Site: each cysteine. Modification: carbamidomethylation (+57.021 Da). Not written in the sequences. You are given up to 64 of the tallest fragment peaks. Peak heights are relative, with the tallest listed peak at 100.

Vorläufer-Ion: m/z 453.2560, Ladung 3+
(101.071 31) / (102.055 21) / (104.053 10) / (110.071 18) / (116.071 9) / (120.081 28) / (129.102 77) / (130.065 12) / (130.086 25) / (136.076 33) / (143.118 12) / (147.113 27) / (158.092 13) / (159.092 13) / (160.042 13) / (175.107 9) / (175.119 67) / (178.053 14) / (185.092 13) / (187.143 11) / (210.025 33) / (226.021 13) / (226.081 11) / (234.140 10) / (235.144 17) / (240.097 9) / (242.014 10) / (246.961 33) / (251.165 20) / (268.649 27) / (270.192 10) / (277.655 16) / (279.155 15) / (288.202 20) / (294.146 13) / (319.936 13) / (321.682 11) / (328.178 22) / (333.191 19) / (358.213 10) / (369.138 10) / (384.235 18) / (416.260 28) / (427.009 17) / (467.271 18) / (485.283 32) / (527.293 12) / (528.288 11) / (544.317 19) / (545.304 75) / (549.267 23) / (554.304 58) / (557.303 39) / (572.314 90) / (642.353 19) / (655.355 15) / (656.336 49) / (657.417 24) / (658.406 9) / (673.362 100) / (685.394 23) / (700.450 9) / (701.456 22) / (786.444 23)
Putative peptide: RLNTSIQEQLR
How sure: high
PTMs: none; Precursor mass error: -0.9 ppm; Share of listed intensity explained: 50%; Bond coverage: 9 of 10; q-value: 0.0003; Protein's organism: Mus musculus; Neutral mass: 1356.746 Da; Order taken from the database: R1-L2
Ions assigned:
101.071	immonium Q
102.055	immonium E
158.092	y1-NH3
175.119	y1
234.140	b4-H2O++
270.192	b2
277.655	b5-H2O++
288.202	y2
328.178	y5-H2O++
384.235	b3
416.260	y3
467.271	b4-H2O
485.283	b4
527.293	y4-H2O
544.317	a5
545.304	y4
554.304	b5-H2O
572.314	b5
655.355	y5-H2O
656.336	y5-NH3
673.362	y5
685.394	b6
786.444	y6

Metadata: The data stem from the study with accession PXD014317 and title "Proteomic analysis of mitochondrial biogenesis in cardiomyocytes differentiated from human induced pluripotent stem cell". Species listed for the study: Homo sapiens and Mus musculus. Recorded for this sample: material: heart; time: neonatal (postnatal day 1); extract: mitochondria-enriched protein extract. The digesting enzyme was trypsin. Instrument for these spectra: Q Exactive.